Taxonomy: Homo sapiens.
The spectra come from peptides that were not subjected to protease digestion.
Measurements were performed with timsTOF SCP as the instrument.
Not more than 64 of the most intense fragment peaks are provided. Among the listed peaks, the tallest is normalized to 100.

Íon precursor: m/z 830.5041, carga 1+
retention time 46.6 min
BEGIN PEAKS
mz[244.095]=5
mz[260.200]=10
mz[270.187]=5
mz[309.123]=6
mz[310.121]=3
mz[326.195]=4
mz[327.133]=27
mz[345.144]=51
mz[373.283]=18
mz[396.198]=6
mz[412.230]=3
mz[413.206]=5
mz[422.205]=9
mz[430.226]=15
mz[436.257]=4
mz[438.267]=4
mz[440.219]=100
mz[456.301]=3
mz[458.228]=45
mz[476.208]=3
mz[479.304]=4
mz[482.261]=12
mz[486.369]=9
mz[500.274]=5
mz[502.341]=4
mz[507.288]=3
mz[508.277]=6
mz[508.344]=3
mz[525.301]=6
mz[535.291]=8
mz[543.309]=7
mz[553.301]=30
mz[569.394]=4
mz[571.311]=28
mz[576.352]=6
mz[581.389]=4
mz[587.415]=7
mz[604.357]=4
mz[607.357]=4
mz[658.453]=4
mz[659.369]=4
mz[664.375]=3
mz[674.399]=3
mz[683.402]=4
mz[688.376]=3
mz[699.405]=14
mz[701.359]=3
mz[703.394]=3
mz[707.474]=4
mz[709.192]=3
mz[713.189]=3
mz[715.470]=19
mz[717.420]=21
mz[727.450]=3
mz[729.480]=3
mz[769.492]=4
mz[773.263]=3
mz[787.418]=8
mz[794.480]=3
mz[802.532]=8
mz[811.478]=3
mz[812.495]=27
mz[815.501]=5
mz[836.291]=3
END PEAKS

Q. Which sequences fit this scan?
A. DGATILKL - almost certain, 99%

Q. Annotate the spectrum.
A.
- y(2), 260.200
- y(3), 373.283
- y(4), 486.369
- y(5), 587.415
- y(6), 658.453
- y(7), 715.470
- b(3), 244.095
- b(4), 345.144
- b(5), 458.228
- b(6), 571.311
- b(7), 699.405
- b(4)-H2O, 327.133
- b(5)-H2O, 440.219
- b(6)-H2O, 553.301
- a(5), 430.226
- a(6), 543.309
- parent-H2O, 812.495

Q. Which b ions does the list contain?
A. b3, b4, b5, b6 and b7.

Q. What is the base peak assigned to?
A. The peak at m/z 440.219 is the ion b(5)-H2O, which here means the first 5 residues (DGATI), charge 1+ after loss of water.

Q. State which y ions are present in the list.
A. y2, y3, y4, y5, y6 and y7.